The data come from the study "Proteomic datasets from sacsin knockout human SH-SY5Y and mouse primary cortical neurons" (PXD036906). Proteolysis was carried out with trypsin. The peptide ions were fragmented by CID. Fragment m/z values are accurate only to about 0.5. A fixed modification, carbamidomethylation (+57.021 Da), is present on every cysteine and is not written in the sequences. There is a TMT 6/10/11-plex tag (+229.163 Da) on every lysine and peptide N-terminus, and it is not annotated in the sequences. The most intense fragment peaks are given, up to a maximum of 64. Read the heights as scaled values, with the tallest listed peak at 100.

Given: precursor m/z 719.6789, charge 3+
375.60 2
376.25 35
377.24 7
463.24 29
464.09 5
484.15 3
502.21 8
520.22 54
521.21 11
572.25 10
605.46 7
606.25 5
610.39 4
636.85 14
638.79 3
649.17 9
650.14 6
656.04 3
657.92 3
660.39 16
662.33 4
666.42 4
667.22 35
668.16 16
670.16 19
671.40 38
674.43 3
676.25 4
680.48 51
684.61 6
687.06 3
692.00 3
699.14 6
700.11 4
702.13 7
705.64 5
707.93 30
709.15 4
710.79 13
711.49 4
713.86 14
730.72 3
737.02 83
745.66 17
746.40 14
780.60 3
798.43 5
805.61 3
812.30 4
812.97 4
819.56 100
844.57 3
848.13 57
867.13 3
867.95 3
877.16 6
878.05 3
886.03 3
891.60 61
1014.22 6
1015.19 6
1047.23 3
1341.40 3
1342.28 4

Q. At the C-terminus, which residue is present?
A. K = lysine.

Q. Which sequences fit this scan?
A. VFCCAFEESMFGSK
P(correct): 0.99

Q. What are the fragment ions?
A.
y1	376.25
y2	463.24
y3	520.22
y4	667.22
y5	798.43
b9(2+)	680.48
b10(2+)	745.66
b11(2+)	819.56
b12(2+)	848.13
b13(2+)	891.60
y3-H2O	502.21
y4-H2O	649.17
b9-H2O(2+)	671.40
b10-H2O(2+)	737.02
y8(2+) or b7(2+)	572.25
b8(2+) or y9-H2O(2+)	636.85
p-H2O(3+)	713.86
y1 13C	377.24
y2 13C	464.09
y3 13C	521.21
y4 13C	668.16

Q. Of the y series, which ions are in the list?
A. y1, y2, y3, y4 and y5.

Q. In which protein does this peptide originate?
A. Gamma-aminobutyric acid type B receptor subunit 2 (Gabbr2, Q80T41), residues 262 to 275.

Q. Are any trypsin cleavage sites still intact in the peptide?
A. None were missed.